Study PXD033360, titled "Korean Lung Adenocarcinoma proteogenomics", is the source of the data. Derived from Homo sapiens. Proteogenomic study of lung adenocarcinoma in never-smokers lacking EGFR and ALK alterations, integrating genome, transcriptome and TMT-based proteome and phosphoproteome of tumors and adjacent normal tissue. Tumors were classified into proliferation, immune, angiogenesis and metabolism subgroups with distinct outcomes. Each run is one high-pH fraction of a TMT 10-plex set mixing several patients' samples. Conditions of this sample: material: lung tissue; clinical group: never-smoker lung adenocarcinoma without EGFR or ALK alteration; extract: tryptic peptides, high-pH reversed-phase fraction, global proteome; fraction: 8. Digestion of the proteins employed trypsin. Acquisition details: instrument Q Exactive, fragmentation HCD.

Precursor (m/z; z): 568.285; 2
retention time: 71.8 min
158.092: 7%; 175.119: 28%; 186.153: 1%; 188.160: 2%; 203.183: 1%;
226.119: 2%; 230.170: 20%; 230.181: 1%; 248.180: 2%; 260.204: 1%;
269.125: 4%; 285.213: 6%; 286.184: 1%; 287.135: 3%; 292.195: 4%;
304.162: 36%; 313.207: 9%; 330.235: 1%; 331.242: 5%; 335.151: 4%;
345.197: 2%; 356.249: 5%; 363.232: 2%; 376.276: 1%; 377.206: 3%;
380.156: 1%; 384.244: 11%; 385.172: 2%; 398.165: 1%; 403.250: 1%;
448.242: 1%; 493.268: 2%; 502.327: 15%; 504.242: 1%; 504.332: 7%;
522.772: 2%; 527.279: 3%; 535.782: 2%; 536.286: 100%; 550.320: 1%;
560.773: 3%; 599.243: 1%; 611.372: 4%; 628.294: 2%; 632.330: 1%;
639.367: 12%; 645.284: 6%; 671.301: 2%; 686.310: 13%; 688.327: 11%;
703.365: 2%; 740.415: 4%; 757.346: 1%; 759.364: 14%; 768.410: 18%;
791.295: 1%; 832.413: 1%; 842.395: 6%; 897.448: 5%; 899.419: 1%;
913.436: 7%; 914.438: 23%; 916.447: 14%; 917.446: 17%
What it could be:
* [TMT6plex]-M[Oxidation]APSAEER | near certain, 99%
Chemical formula: C43[13C]4H79N12[15N]O17S; Calculated mass: 1134.5542 Da; Intensity explained: 59%; Bonds covered: 6 of 7; From protein: Acyl-coenzyme A thioesterase 9, mitochondrial (ACOT9, Q9Y305); Residues: 251-258; Organism: Homo sapiens; Precursor neutral mass: 1134.555 Da; Order not fixed by the main ion series: P3-S4
Marked peaks: 175.119 y(1) | 304.162 y(2) | 504.242 y(4) | 688.327 y(6) | 759.364 y(7) | 377.206 b(1) | 448.242 b(2) | 632.330 b(4) | 703.365 b(5) | 832.413 b(6) | 158.092 y(1)-NH3 | 287.135 y(2)-NH3 | 671.301 y(6)-NH3 | 384.244 b(2)-CH4SO | 639.367 b(5)-CH4SO | 768.410 b(6)-CH4SO | 897.448 b(7)-CH4SO | 536.286 p-CH4SO 2+ | 385.172 internal PSAE | 230.170 whole tag